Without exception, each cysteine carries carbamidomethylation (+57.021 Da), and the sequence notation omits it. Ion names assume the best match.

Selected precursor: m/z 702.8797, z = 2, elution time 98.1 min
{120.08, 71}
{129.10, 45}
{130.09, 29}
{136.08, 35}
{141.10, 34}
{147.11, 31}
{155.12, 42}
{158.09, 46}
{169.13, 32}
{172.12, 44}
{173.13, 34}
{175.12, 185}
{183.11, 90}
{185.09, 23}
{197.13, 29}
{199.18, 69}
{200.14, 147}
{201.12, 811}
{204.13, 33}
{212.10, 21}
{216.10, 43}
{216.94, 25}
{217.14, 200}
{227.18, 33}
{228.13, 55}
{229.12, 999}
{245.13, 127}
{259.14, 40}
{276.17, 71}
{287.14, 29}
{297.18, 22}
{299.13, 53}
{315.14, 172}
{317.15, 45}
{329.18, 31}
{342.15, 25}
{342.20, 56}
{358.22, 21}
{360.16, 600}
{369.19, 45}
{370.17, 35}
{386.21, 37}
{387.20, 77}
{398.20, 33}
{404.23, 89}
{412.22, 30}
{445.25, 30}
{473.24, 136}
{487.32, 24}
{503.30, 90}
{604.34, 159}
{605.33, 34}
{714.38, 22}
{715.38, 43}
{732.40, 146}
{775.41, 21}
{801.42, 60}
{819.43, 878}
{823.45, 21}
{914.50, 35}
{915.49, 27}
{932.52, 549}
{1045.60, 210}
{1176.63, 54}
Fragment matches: 175.12 (y_1); 276.17 (y_2); 404.23 (y_3); 503.30 (y_4); 604.34 (y_5); 732.40 (y_6); 819.43 (y_7); 932.52 (y_8); 1045.60 (y_9); 1176.63 (y_10); 229.12 (b_2); 360.16 (b_3); 473.24 (b_4); 801.42 (b_7); 158.09 (y_1-NH3); 259.14 (y_2-NH3); 386.21 (y_3-H2O); 387.20 (y_3-NH3); 714.38 (y_6-H2O); 715.38 (y_6-NH3); 914.50 (y_8-H2O); 915.49 (y_8-NH3); 201.12 (a_2); 445.25 (a_4); 199.18 (internal-LI-CO); 200.14 (internal-VQ-CO); 216.10 (internal-SQ); 217.14 (internal-LM-CO); 227.18 (internal-LI); 228.13 (internal-VQ); 245.13 (internal-LM); 299.13 (internal-SQT-H2O); 317.15 (internal-SQT); 329.18 (internal-ISQ); 358.22 (internal-LML)
Rank 1: DLMLISQTVQTR (99%)
PTMs: none
Calculated monoisotopic mass: 1403.7442 Da
Mass error: +0.4 ppm
Backbone bonds with an ion: 10 of 11
Protein match: Pyridoxine 5'-phosphate synthase (pdxJ, B4F044)
Precursor neutral mass: 1403.745 Da
Residues the ladder does not order: D1-L2

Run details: Organisms in this study: Candida albicans and Proteus mirabilis HI4320. Experimental condition: strain: HI4320; medium: KBM cell culture medium; treatment: none (unconditioned medium); time: 5 h. Peptides were produced with trypsin as the protease. MS used: Q Exactive HF.